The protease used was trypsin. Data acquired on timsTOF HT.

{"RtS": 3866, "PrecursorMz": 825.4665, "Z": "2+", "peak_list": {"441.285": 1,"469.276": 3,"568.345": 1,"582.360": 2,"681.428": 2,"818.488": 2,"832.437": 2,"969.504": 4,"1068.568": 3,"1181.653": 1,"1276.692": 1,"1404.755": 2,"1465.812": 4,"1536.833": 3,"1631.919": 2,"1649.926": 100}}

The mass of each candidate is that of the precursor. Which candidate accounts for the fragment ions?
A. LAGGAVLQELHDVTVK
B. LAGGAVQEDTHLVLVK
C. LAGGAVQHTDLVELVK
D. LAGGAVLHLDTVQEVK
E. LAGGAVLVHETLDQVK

The answer is LAGGAVLVHETLDQVK, option E. Matched fragment ions of the b and y series: 7 for A, 5 for B, 5 for C, 7 for D and 12 for E.

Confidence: near certain, 99%
Ions assigned:
469.28  b6
582.36  b7
681.43  b8
818.49  b9
832.44  y7
969.50  y8
1068.57  y9
1181.65  y10
1276.69  b13
1404.76  b14
1465.81  y14
1536.83  y15
1649.93  p